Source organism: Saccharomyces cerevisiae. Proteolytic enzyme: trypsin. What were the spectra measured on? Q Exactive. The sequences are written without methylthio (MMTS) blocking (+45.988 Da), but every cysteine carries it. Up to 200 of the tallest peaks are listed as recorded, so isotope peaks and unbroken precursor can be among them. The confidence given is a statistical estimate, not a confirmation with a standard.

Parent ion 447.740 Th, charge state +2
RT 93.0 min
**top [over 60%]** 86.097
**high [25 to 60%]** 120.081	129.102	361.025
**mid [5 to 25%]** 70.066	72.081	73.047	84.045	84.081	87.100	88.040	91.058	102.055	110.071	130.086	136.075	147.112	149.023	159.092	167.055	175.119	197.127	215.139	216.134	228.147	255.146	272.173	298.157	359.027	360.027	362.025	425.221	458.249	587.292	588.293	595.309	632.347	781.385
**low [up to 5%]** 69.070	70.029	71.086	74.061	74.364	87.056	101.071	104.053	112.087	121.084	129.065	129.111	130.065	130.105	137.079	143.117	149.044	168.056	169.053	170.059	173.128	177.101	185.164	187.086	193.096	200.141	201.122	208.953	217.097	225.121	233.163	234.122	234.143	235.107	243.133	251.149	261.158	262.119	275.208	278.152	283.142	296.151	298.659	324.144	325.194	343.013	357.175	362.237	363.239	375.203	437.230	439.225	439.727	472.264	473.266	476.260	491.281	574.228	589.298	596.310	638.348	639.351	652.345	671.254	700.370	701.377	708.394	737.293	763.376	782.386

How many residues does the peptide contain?
7 residues.

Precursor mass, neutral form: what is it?
893.465 Da; that is (m/z − 1.00728) times 2.

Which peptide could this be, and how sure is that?
IENIFMK
Reliability: near certain

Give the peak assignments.
86.097 is Imm-L/I; 120.081 is Imm-F; 129.102 is y1-H2O; 84.081 is Imm-K-NH3; 147.112 is y1; 215.139 is a2; 84.045 is Imm-E-H2O; 130.086 is y1-NH3; 87.100 is Imm-L/I iso1; 425.221 is y3; 781.385 is y6; 102.055 is Imm-E; 439.225 is parent-NH3(2+); 278.152 is y2; 121.084 is Imm-F iso1; 652.345 is y5; 243.133 is b2; 357.175 is b3; 87.056 is Imm-N; 439.727 is parent-NH3(2+) iso1; 782.386 is y6 iso1; 104.053 is Imm-M; 375.203 is int NIF; 763.376 is y6-H2O; 225.121 is b2-H2O

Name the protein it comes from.
Mitochondrial metalloendopeptidase OMA1 (OMA1, P36163), residues 132 to 138.

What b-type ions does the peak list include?
b2 and b3.

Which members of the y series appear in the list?
y1, y2, y3, y5 and y6.

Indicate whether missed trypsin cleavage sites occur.
Missed sites: 0.